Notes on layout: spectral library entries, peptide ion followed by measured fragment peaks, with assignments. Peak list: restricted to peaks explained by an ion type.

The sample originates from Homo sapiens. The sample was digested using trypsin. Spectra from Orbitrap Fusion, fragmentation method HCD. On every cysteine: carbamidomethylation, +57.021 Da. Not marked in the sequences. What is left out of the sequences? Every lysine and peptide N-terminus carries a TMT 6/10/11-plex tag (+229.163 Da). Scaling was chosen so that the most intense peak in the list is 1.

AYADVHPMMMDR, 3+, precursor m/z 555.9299
110.071 ... 0.59 "immonium H" / 136.076 ... 0.02 "immonium Y" / 158.092 ... 0.01 "y1-NH3" / 175.119 ... 0.15 "y1" / 201.106 ... 0.05 "PM-CO internal" /
209.140 ... 0.03 "VH-CO internal" / 229.100 ... 0.05 "PM internal" / 230.170 ... 0.05 "intact tag" / 235.119 ... 0.01 "HP internal" / 237.135 ... 0.11 "VH internal" /
273.119 ... 0.02 "y2-NH3" / 273.213 ... 0.01 "a1" / 301.207 ... 0.04 "b1" / 360.141 ... 0.03 "PMM internal" / 390.664 ... 0.09 "y6 2+" /
404.159 ... 0.01 "y3-NH3" / 421.186 ... 0.03 "y3" / 436.276 ... 0.01 "a2" / 443.735 ... 0.06 "b6 2+" / 450.188 ... 0.04 "y7-H2O 2+" /
459.193 ... 0.04 "y7 2+" / 464.271 ... 0.05 "b2" / 492.262 ... 0.01 "b7 2+" / 508.728 ... 0.02 "y8 2+" / 535.202 ... 0.01 "y4-NH3" /
535.307 ... 0.05 "b3" / 552.227 ... 0.12 "y4" / 557.782 ... 0.02 "b8 2+" / 606.210 ... 0.02 "PMMMD internal" / 623.301 ... 0.01 "b9 2+" /
650.335 ... 1.00 "b4" / 683.268 ... 0.15 "y5" / 721.410 ... 0.06 "a5" / 749.404 ... 0.51 "b5" / 762.309 ... 0.01 "y6-H2O" /
763.295 ... 0.04 "y6-NH3" / 780.320 ... 0.96 "y6" / 858.468 ... 0.03 "a6" / 886.464 ... 0.06 "b6" / 917.380 ... 0.03 "y7"
Match confidence: 99%

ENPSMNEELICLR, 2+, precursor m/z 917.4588
102.054 ... 0.13 "immonium E" / 175.119 ... 0.49 "y1" / 230.170 ... 1.00 "intact tag" / 331.217 ... 0.36 "a1" / 359.212 ... 0.92 "b1" /
431.207 ... 0.20 "y3-NH3" / 445.260 ... 0.28 "a2" / 448.233 ... 0.13 "y3" / 473.256 ... 0.93 "b2" / 657.339 ... 0.17 "b4" /
674.405 ... 0.24 "y5" / 788.382 ... 0.19 "b5" / 803.439 ... 0.18 "y6" / 902.425 ... 0.11 "b6" / 908.950 ... 0.42 "precursor-NH3 2+" /
909.445 ... 0.85 "precursor-NH3 2+ M+1" / 1031.477 ... 0.13 "b7" / 1046.530 ... 0.10 "y8" / 1160.508 ... 0.29 "b8" / 1177.565 ... 0.09 "y9" /
1264.604 ... 0.09 "y10" / 1273.587 ... 0.19 "b9" / 1361.661 ... 0.34 "y11" / 1386.671 ... 0.12 "b10" / 1475.698 ... 0.16 "y12"
Match confidence: 99%

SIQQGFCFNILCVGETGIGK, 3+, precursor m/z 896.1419
120.081 ... 0.27 "immonium F" / 133.043 ... 0.16 "immonium C(cam)" / 228.134 ... 0.05 "NI internal" / 230.170 ... 0.16 "intact tag" / 232.111 ... 0.11 "CV-CO internal" /
260.106 ... 0.08 "CV internal" / 262.118 ... 0.12 "FN internal" / 274.121 ... 0.06 "LC internal" / 280.111 ... 0.04 "FC-CO internal" / 308.106 ... 0.06 "FC internal" /
317.128 ... 0.05 "CVG internal" / 317.201 ... 0.04 "b1" / 375.202 ... 0.04 "FNI internal" / 376.275 ... 0.23 "y1" / 422.149 ... 0.21 "CFN internal" /
430.285 ... 0.10 "b2" / 433.297 ... 1.00 "y2" / 535.233 ... 0.04 "CFNI internal" / 546.381 ... 0.22 "y3" / 558.345 ... 0.28 "b3" /
603.403 ... 0.68 "y4" / 686.403 ... 0.29 "b4" / 704.451 ... 0.55 "y5" / 743.425 ... 0.30 "b5" / 815.484 ... 0.04 "y6-H2O" /
833.494 ... 0.21 "y6" / 872.503 ... 0.10 "y7-H2O" / 971.572 ... 0.04 "y8-H2O" / 989.583 ... 0.25 "y8" / 1022.529 ... 0.05 "a7" /
1050.524 ... 0.42 "b7" / 1131.597 ... 0.06 "y9-H2O" / 1149.612 ... 0.37 "y9" / 1169.601 ... 0.04 "a8" / 1170.596 ... 0.04 "a8 M+1" /
1197.591 ... 0.21 "b8" / 1262.696 ... 0.21 "y10" / 1311.634 ... 0.56 "b9" / 1396.722 ... 0.05 "a10" / 1424.720 ... 0.26 "b10" /
1537.798 ... 0.19 "b11" / 1697.832 ... 0.05 "b12"
Match confidence: 99%

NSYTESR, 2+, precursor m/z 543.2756
102.055 ... 0.04 "immonium E" / 112.087 ... 0.04 "immonium R-NH3" / 136.075 ... 0.03 "immonium Y" / 158.092 ... 0.15 "y1-NH3" / 175.119 ... 0.30 "y1" /
230.170 ... 0.30 "intact tag" / 245.124 ... 0.17 "y2-NH3" / 262.151 ... 1.00 "y2" / 316.218 ... 0.05 "a1" / 344.213 ... 0.13 "b1" /
391.193 ... 0.04 "y3" / 403.251 ... 0.05 "a2" / 431.245 ... 0.13 "b2" / 475.215 ... 0.03 "y4-NH3" / 492.242 ... 0.04 "y4" /
534.270 ... 0.22 "precursor-H2O 2+" / 534.765 ... 0.27 "precursor-NH3 2+" / 566.313 ... 0.05 "a3" / 594.308 ... 0.19 "b3" / 655.306 ... 0.04 "y5" /
667.363 ... 0.05 "a4" / 677.346 ... 0.08 "b4-H2O" / 695.357 ... 0.29 "b4" / 742.337 ... 0.12 "y6" / 796.405 ... 0.22 "a5" /
806.387 ... 0.07 "b5-H2O" / 824.399 ... 0.84 "b5" / 883.438 ... 0.05 "a6" / 911.434 ... 0.15 "b6"
Match confidence: 99%

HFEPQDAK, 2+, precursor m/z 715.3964
110.071 ... 0.05 "immonium H" / 230.170 ... 0.61 "intact tag" / 339.234 ... 0.15 "a1" / 367.229 ... 0.47 "b1" / 376.276 ... 0.13 "y1" /
447.312 ... 0.64 "y2" / 486.301 ... 0.07 "a2" / 514.299 ... 0.27 "b2" / 562.340 ... 0.10 "y3" / 615.346 ... 0.11 "a3" /
643.340 ... 0.69 "b3" / 690.396 ... 0.04 "y4" / 706.390 ... 0.08 "precursor-H2O 2+" / 706.889 ... 0.13 "precursor-NH3 2+" / 787.451 ... 1.00 "y5" /
868.456 ... 0.05 "b5" / 898.484 ... 0.06 "y6-H2O" / 916.495 ... 0.26 "y6" / 983.478 ... 0.38 "b6" / 1054.518 ... 0.05 "b7" /
1063.562 ... 0.48 "y7"
Match confidence: 99%